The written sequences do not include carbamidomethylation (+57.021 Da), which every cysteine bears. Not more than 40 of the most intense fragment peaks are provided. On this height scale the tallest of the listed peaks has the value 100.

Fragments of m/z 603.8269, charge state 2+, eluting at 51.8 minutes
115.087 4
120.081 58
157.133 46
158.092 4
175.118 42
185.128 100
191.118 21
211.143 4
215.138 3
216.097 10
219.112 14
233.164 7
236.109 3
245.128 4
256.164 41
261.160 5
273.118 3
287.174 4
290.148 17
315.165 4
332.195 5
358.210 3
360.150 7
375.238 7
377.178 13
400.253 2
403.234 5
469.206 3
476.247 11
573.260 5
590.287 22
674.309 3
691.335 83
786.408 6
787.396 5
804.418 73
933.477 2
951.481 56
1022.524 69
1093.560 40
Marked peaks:
y1 +R 175.12
y2 +D 290.15
y3 +S 377.18
y4 +V 476.25
y5 +N 590.29
y6 +T 691.34
y7 +L 804.42
y8 +F 951.48
y9 +A 1022.52
y10 +A 1093.56
b2 +IA 185.13
b3 +A 256.16
b4 +F 403.23
y1-NH3 158.09
y2-NH3 273.12
y3-NH3 360.15
y5-NH3 573.26
y6-NH3 674.31
y7-H2O 786.41
y7-NH3 787.40
y8-H2O 933.48
a2 157.13
a4 375.24
internal-AF-CO 191.12
internal-LT 215.14
internal-TN 216.10
internal-AF 219.11
internal-FL-CO 233.16
internal-FL 261.16
internal-TNV 315.17
internal-AFL 332.20
imm. F 120.08
Sequence: IAAFLTNVSDR
Match probability: 99%
PTMs: none; Monoisotopic mass: 1205.6404 Da; Precursor error: -1.0 ppm; Explained intensity: 97%; Cleavages seen: 10 of 10; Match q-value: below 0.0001; Observed mass: 1205.639 Da; Residues whose order the peaks leave open: none

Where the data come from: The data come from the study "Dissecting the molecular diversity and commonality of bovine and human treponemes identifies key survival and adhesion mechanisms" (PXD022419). Experimental condition: material: cell pellet. enzyme=trypsin. The mass spectrometer used for acquisition was Q Exactive.